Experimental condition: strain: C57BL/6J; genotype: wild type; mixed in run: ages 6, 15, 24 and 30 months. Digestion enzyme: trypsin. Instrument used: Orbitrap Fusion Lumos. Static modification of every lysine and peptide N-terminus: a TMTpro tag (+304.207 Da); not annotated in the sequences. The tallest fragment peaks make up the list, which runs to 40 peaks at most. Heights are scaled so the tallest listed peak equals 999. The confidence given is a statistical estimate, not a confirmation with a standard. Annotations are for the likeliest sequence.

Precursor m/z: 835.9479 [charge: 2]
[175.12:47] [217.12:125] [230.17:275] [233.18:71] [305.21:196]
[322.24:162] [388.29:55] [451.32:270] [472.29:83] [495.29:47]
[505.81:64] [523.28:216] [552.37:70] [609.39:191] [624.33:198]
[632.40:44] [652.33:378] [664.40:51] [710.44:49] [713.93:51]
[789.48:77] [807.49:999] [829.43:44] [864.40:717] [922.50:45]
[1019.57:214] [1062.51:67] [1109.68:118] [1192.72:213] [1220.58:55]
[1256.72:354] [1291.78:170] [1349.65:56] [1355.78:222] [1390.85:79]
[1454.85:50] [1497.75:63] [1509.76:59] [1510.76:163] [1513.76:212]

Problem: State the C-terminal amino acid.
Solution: K (lysine).

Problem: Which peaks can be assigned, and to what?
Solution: y5+ (807.49), b4+ (864.40), b2+ (652.33), y1+ (451.32), b1+ (523.28), y7+ (1019.57), a2+ (624.33), tag ion (305.21), y3+ (609.39), y5-H2O+ (789.48), y2+ (552.37), b6+ (1062.51), b8+ (1220.58), y4+ (710.44), a1+ (495.29)

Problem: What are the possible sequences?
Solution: W[Dioxidation]EPDPTGTK (90%)

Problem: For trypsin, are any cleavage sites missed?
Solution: Count: 0.

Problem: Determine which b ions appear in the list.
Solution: b1, b2, b4, b6 and b8.

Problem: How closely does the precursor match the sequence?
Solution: theoretical_mz=835.9477; error=+0.2 ppm.